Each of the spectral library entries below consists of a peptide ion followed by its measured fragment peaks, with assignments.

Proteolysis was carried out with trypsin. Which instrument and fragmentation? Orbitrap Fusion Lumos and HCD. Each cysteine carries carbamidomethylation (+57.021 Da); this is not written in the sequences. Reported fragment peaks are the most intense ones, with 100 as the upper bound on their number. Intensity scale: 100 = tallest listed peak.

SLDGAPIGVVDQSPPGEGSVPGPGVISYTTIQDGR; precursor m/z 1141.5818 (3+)
120.081:3%
126.055:5%
129.103:4%
136.076:6% [Imm-Y]
138.055:15%
155.082:12% [int(PG)]
168.066:7%
173.129:5% [a2]
173.418:3%
173.530:3%
175.119:4% [y1]
178.171:3%
178.181:8%
183.150:6% [int(PI-CO)]
186.076:5%
201.124:3% [b2]
204.087:17%
211.144:3% [int(PI)]
212.103:3% [int(GPG)]
226.119:3% [int(GAP)]
226.155:5%
232.141:26% [y2]
234.145:4%
244.093:5% [int(DQ)]
252.135:4% [int(PPG)]
254.150:11% [int(VPG)]
268.166:5% [int(PIG)]
272.070:4%
283.177:5%
284.125:3% [int(PGE)]
309.156:12% [int(PGPG)]
311.173:4% [int(GPGV)]
313.115:7% [int(DQS-H2O)]
331.126:4% [int(DQS)]
339.240:9%
341.147:5% [int(DGAP)]
347.168:6% [y3]
347.229:3%
355.161:3% [b4-H2O]
366.140:3%
367.235:14% [int(PIGV)]
380.230:16%
381.177:13% [int(PPGE)]
398.206:4%
408.225:25% [int(PGPGV)]
410.169:3%
416.215:3% [a5]
426.200:8% [b5-H2O]
438.199:8% [int(PPGEG)]
444.211:6% [b5]
466.303:7% [int(PIGVV)]
475.227:11% [y4]
493.313:6%
507.220:15%
521.309:13% [int(PGPGVI)]
525.232:7% [int(PPGEGS)]
578.296:7%
581.330:8% [int(PIGVVD)]
588.315:5% [y5]
596.306:12%
606.290:20%
608.344:3%
624.300:17%
638.299:4%
642.310:3%
654.350:3% [b7]
689.358:8% [y6]
703.870:8% [y13^2+]
709.391:6%
772.404:4% [y7-H2O]
778.420:4%
780.905:37% [y15^2+]
790.407:19% [y7]
792.424:4% [b9-H2O]
796.423:7%
810.439:7% [b9]
830.941:3%
909.507:3% [b10]
936.403:3%
953.471:16% [y8]
1022.495:3% [y9-H2O]
1040.502:55% [y9]
1092.553:14% [y22^2+]
1135.578:5% [parent-H2O^3+]
1153.587:52% [y10]
1176.601:3%
1221.621:6% [b13-H2O]
1222.608:4% [b13-NH3]
1239.624:9% [b13]
1252.661:5% [y11]
1268.567:3%
1309.681:7% [y12]
1329.671:9%
1335.705:4%
1406.731:10% [y13]
1463.756:9% [y14]
1535.815:3%
1542.797:4% [y15-H2O]
1543.795:6% [y15-H2O M+1]
1560.803:100% [y15]
Confidence: 99%